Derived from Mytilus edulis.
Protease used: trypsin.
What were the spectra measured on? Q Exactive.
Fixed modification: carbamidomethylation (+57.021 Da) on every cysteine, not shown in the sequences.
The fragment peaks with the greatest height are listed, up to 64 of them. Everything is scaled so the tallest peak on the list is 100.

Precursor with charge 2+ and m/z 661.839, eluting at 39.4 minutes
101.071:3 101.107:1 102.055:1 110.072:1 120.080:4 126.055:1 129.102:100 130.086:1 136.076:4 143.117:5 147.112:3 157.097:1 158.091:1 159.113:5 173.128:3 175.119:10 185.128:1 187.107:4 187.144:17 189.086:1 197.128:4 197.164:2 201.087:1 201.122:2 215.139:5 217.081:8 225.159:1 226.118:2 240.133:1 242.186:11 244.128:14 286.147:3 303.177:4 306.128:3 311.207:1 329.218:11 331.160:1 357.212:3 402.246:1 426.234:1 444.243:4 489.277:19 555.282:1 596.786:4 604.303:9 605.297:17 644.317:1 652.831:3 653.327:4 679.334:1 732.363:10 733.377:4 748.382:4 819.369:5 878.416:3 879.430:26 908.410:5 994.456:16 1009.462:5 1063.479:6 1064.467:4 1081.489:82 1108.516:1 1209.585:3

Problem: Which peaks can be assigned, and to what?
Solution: 175.12 y1 +R, 303.18 y2 +Q, 402.25 y3 +V, 489.28 y4 +S, 604.30 y5 +D, 732.36 y6 +Q, 879.43 y7 +F, 994.46 y8 +D, 1081.49 y9 +S, 1209.59 y10 +K, 605.30 y10(2+), 242.19 b2 +LK, 329.22 b3 +S, 444.24 b4 +D, 158.09 y1-17, 286.15 y2-17, 1063.48 y9-18, 1064.47 y9-17, 596.79 y10-17(2+), 225.16 b2-17, 311.21 b3-18, 426.23 b4-18, 652.83 precursor-18(2+), 653.33 precursor-17(2+), 159.11 SV-28 internal, 187.11 SV internal, 331.16 KSD internal, 101.07 imm(Q), 101.11 imm(K), 120.08 imm(F)

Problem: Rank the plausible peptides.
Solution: LKSDFQDSVQR, probability 99%

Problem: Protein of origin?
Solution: STX7 (MEDL_38127, A0A8S3T341), residues 55 to 65.